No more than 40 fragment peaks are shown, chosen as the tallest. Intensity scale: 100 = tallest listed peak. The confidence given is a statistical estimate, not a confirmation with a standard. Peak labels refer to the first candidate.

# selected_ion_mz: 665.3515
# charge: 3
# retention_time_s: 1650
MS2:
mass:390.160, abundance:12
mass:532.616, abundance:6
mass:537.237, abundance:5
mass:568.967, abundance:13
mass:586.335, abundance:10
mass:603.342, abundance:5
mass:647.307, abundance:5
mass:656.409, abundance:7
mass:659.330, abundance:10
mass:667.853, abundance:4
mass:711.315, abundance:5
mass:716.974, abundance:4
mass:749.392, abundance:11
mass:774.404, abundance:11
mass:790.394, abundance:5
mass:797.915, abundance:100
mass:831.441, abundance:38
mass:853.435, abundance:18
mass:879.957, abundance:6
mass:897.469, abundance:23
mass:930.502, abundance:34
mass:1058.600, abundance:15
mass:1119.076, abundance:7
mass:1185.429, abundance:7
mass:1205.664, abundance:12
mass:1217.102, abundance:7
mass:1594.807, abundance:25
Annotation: y14²⁺ (797.915), y8 (831.441), y9 (930.502), y14 (1594.807), y16²⁺ (897.469), y15-NH3²⁺ (853.435), y10 (1058.600), y11 (1205.664), y7 (774.404), y13²⁺ (749.392), y5 (586.335), y11²⁺ (603.342), internal-PYEF (537.237), y12²⁺ (667.853)
Match: SIAQPYEFKVGSTPGKER (prob. 0.99)
PTMs: none
Monoisotopic mass: 1993.0269 Da
Explained intensity: 77%
Cleavages seen: 10 of 17
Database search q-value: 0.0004
Measured neutral mass: 1993.033 Da

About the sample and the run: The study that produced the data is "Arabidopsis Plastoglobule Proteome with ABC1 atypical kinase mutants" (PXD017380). Derived from Arabidopsis thaliana. The digest was prepared with trypsin. Note that the instrument was Q Exactive.